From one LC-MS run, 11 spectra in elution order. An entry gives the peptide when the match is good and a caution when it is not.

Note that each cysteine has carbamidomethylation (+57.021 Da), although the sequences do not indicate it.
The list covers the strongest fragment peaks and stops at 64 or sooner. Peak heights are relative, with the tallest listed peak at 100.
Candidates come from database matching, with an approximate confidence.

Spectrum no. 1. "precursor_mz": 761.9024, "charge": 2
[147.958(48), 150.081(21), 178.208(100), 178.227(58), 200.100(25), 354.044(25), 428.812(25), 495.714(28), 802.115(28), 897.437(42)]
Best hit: AQLAK(+114.04)AEDGHAVAK (60%)
Peaks accounted for: y9 = 897.437 | b2 = 200.100

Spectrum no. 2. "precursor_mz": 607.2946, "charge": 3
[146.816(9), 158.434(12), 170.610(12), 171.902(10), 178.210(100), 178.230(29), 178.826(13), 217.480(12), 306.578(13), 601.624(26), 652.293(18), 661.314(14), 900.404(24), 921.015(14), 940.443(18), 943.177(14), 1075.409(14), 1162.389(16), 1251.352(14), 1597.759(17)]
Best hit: QK(+114.04)QNLGHFTSDTSSR (60%)
Peaks accounted for: p-NH3+++ = 601.624 | y8 = 900.404 | y6 = 652.293 | y12++ = 661.314

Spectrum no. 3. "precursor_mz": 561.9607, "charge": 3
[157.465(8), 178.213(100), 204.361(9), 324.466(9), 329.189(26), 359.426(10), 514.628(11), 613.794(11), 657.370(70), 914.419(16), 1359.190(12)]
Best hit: EKQDEQVGLPGK(+114.04)GGK (45%) / EKQDEQVGLPGKGGK(+114.04) (15%)
Localization is not certain.
Peaks accounted for, assuming the first: y6 = 657.370 | y6++ = 329.189 | b8 = 914.419

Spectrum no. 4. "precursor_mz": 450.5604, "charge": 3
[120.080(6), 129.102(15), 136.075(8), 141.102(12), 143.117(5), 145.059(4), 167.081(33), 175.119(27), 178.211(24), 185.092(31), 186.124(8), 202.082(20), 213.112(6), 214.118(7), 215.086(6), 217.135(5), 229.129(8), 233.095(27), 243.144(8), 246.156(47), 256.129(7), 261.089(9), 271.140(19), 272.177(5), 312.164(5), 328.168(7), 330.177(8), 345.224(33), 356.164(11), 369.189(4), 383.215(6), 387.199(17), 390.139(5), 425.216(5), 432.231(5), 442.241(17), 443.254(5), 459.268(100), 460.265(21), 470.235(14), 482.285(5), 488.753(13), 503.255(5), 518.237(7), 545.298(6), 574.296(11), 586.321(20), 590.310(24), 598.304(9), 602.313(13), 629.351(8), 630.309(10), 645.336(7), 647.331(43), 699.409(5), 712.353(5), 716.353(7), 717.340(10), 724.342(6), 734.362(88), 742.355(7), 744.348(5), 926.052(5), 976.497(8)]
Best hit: EMIK(+114.04)SGMNVAR (99%)
Peaks accounted for: y4 = 459.268 | y7 = 734.362 | y2 = 246.156 | y6 = 647.331 | y3 = 345.224 | y1 = 175.119 | a2 = 233.095 | y5 = 590.310 | int K(+114.04)SG = 387.199 | y4-NH3 = 442.241 | y8++ = 488.753 | b3-H2O = 356.164 | y6-NH3 = 630.309 | y7-NH3 = 717.340 | b4-H2O = 598.304 | b2 = 261.089 | y2-NH3 = 229.129 | y8 = 976.497 | int K(+114.04)S = 330.177 | int NV-CO = 186.124 | b6-H2O = 742.355 | int NV = 214.118 | int K(+114.04)SGM = 518.237 | y7-H2O = 716.353 | y9++ = 545.298 | int K(+114.04)S-H2O = 312.164 | int K(+114.04)SG-H2O = 369.189

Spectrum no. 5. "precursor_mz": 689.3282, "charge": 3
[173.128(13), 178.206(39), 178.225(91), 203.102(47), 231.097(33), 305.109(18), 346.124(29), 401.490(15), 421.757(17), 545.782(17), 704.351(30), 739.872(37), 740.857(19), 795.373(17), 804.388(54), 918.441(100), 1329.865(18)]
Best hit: TEDLEATSEHFKTTSQK(+114.04) (70%) / TEDLEATSEHFK(+114.04)TTSQK (20%)
Localization is not certain.
Peaks accounted for, assuming the first: y15++ = 918.441 | y13++ = 804.388 | a2 = 203.102 | y12++ = 739.872 | b2 = 231.097 | y11++ = 704.351 | b3 = 346.124 | y13-H2O++ = 795.373 | y8++ = 545.782

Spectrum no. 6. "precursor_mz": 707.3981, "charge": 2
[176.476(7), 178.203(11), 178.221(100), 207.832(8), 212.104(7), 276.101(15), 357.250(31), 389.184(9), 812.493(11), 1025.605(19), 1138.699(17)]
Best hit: M(+15.99)QLNVK(+114.04)NVPLK (90%)
Peaks accounted for: y3 = 357.250 | y8 = 1025.605 | y9 = 1138.699 | b2 = 276.101 | y6 = 812.493 | b3 = 389.184 | b2-CH4SO = 212.104

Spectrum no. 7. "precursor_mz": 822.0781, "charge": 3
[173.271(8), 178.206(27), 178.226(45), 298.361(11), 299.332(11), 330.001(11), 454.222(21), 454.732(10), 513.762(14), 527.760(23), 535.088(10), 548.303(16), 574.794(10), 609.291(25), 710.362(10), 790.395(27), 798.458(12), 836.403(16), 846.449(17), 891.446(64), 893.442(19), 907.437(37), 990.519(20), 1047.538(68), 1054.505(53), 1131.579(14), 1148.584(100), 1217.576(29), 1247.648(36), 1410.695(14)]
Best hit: GQQHASVGAAFYVTGVTNQK(+114.04)MR (90%)
Peaks accounted for: y9 = 1148.584 | y8 = 1047.538 | y6 = 891.446 | b11 = 1054.505 | b10 = 907.437 | y10 = 1247.648 | b12 = 1217.576 | y5 = 790.395 | b12++ = 609.291 | b11++ = 527.760 | b10++ = 454.222 | y7 = 990.519 | b9 = 836.403 | y3 = 548.303 | y11 = 1410.695 | y9++ = 574.794

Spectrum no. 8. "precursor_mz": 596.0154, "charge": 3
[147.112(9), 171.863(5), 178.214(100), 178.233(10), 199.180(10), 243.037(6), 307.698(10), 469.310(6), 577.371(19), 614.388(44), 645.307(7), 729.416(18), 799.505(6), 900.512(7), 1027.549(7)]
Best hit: LLK(+114.04)LTSSSIDPGLSIK (90%)
Peaks accounted for: y6 = 614.388 | y7 = 729.416 | y6++ = 307.698 | a2 = 199.180 | y1 = 147.112 | b3 = 469.310

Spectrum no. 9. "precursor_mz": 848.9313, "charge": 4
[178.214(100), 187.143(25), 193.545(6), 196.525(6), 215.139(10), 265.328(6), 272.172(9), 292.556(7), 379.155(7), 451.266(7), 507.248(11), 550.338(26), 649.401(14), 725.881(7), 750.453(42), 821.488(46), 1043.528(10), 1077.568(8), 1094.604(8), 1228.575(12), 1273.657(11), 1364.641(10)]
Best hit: TLYEVK(+114.04)SENLGQGDKPDYFSSVATVVYLR (45%) / TLYEVKSENLGQGDK(+114.04)PDYFSSVATVVYLR (45%)
Localization is not certain.
Peaks accounted for, assuming the first: y7 = 821.488 | y6 = 750.453 | y4 = 550.338 | a2 = 187.143 | y5 = 649.401 | b21-NH3++ = 1228.575 | b4 = 507.248 | b10-H2O = 1273.657 | b2 = 215.139 | y10 = 1094.604 | y3 = 451.266

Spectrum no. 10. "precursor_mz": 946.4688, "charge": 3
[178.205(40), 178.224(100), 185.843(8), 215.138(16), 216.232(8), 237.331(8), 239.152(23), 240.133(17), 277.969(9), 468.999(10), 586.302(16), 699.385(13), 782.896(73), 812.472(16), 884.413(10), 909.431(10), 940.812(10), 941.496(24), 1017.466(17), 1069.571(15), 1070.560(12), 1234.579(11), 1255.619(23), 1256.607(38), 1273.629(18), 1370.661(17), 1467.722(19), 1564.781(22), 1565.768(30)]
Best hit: QKPNLGK(+114.04)YDDPPDWQEILTYFR (85%)
Peaks accounted for: y12++ = 782.896 | b10-NH3 = 1256.607 | y7 = 941.496 | b10-H2O = 1255.619 | b2-H2O = 239.152 | y12 = 1564.781 | b12 = 1467.722 | b10 = 1273.629 | b11 = 1370.661 | b2-NH3 = 240.133 | y6 = 812.472 | y4 = 586.302 | int LT = 215.138 | y8 = 1069.571 | y5 = 699.385

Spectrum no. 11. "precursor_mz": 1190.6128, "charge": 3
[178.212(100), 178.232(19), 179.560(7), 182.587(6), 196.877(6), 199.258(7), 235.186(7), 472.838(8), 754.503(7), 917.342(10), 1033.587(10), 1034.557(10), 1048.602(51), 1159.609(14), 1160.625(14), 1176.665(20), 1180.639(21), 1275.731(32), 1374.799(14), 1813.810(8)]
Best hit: K(+114.04)LVQTYSVFPNQDEMSDVVVQPYNSLLTLK (60%)
Peaks accounted for: y9 = 1048.602 | y11 = 1275.731 | b9 = 1180.639 | y10 = 1176.665 | y12 = 1374.799

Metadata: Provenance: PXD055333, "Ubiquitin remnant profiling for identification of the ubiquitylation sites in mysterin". Sample origin: Homo sapiens. The study maps ubiquitylation sites in the ubiquitin ligase mysterin by ubiquitin remnant (K-ε-GG) profiling. HEK293T cells transiently expressed FLAG-tagged wild-type mysterin or its RING finger, RZ finger, ATPase, or combined mutants, or an empty mock control, each in duplicate. Digestion was done with trypsin. Acquired on Orbitrap Fusion Lumos with HCD.